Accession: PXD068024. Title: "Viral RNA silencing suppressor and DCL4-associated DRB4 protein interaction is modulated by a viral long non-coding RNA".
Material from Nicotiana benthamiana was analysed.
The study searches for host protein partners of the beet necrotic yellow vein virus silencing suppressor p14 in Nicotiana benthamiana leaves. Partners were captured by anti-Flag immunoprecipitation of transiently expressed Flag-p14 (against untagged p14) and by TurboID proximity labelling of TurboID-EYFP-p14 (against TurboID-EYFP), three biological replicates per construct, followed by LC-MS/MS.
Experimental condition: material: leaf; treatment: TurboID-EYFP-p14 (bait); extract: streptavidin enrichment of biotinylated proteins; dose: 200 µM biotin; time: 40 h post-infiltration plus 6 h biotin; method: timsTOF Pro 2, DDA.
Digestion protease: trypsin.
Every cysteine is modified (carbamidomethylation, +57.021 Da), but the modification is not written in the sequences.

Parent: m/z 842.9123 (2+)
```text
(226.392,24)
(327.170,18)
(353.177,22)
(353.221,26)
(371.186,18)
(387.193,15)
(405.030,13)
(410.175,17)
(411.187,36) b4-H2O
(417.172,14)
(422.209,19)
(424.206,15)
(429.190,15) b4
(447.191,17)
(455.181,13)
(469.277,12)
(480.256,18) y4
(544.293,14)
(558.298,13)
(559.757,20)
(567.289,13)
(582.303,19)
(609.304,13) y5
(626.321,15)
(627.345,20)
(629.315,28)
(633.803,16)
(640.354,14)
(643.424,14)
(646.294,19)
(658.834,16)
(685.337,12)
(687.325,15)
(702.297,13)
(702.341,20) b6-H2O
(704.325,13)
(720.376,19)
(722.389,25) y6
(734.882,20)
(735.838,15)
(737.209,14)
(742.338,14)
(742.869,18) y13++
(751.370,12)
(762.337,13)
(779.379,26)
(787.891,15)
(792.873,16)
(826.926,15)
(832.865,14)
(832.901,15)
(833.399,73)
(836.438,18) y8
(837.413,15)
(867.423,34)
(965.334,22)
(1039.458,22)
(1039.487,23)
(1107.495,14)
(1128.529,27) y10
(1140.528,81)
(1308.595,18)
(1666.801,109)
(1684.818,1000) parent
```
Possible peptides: {"EAIDKYEGGLEAFSR": 0.90}
Modified residues: none | Precursor error: -0.2 ppm | Intensity explained: 51% | Cleavages seen: 7 of 14 | Precursor neutral mass: 1683.810 Da